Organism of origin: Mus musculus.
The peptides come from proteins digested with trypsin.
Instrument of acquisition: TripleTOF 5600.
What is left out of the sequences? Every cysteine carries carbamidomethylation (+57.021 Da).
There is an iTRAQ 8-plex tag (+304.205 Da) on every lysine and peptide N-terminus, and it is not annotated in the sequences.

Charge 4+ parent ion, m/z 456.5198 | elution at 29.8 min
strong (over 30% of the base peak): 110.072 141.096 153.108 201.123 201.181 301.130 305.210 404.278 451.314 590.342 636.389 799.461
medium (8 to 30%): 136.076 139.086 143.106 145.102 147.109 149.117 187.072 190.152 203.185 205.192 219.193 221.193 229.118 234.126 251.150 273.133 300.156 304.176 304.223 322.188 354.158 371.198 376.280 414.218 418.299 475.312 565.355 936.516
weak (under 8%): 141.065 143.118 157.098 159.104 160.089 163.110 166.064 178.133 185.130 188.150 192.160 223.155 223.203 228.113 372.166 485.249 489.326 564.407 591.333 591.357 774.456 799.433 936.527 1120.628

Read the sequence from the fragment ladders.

From precursor m/z 456.5198 and charge 4+, the neutral mass comes to 1822.050 Da.

The y-ion series, read from the C-terminus, with a start of 19.018 (water plus a proton):
y1 451.314: +432.296 = K(+304.21)
y2 565.355: +114.041 = N
y3 636.389: +71.034 = A
y4 799.461: +163.072 = Y
y5 936.516: +137.055 = H
y7 1120.628: +184.112 = a mass that would fit A + L/I
From the final y ion to the whole peptide (MH+): 702.43 = a gap, left open

b series, reading in from the N-terminus, initial value a proton (1.007):
b1 404.278: +403.271 = V with the terminal +304.21
b2 475.312: +71.034 = A
b3 590.342: +115.030 = D
b5 774.456: +184.114 = a mass that would fit A + L/I

Between the cleavages of b 590.342 and y 1120.628, by the precursor mass: 113.09 = L/I
Between the cleavages of b 774.456 and y 1120.628, by the precursor mass: 71.02 = A
Between the cleavages of b 774.456 and y 936.516, by the precursor mass: 113.09 = L/I

Peptide matched to the spectrum: VADIALHYANK, computed mass 1822.056 Da. Caveat: nothing in these steps tells L from I.

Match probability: 99%
Peaks accounted for: y1 at 451.314, y2 at 565.355, y3 at 636.389, y4 at 799.461, y5 at 936.516, y7 at 1120.628, b1 at 404.278, b2 at 475.312, b3 at 590.342, b5 at 774.456, a1 at 376.280, int HYA at 372.166, int ALHY at 485.249, H immonium at 110.072, Y immonium at 136.076, whole tag at 305.210